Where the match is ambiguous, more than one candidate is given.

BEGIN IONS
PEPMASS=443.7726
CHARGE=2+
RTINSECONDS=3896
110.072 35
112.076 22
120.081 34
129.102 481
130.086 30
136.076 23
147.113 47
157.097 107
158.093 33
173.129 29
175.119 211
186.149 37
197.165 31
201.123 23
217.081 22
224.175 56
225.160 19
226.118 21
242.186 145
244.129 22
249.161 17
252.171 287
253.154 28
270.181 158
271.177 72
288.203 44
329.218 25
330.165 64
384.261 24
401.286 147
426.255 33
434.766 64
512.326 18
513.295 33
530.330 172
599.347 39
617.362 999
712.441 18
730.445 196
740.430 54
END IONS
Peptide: (+27.99)-KLSELLR, probability 0.90
Mods: formylation on the N-terminus
Chemical formula: C39H71N11O12
Calculated mass: 885.5284 Da
Error: +2.6 ppm
Intensity explained: 85%
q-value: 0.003
From protein: Heat shock protein HSP 90-alpha (HSP90AA1, P07900)
Protein positions: 458-464
Taxon: Homo sapiens
Precursor neutral mass: 885.531 Da
Marked peaks: a1 = 129.102 | b1 = 157.097 | y1-NH3 = 158.093 | internal-LS-CO = 173.129 | y1 = 175.119 | internal-LS = 201.123 | internal-SE = 217.081 | a2 = 242.186 | b2-H2O = 252.171 | b2-NH3 = 253.154 | b2 = 270.181 | y2-NH3 = 271.177 | y2 = 288.203 | a3 = 329.218 | internal-LSE = 330.165 | y3-NH3 = 384.261 | y3 = 401.286 | prec-H2O++ = 434.766 | y4 = 530.330 | y5 = 617.362 | y6-H2O = 712.441 | y6 = 730.445

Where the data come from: The origin of the sample is Homo sapiens. Experimental condition: strain: VCaP; material: prostate cancer cell line. Protease for the digest: trypsin. Acquisition: HCD on Q Exactive Plus.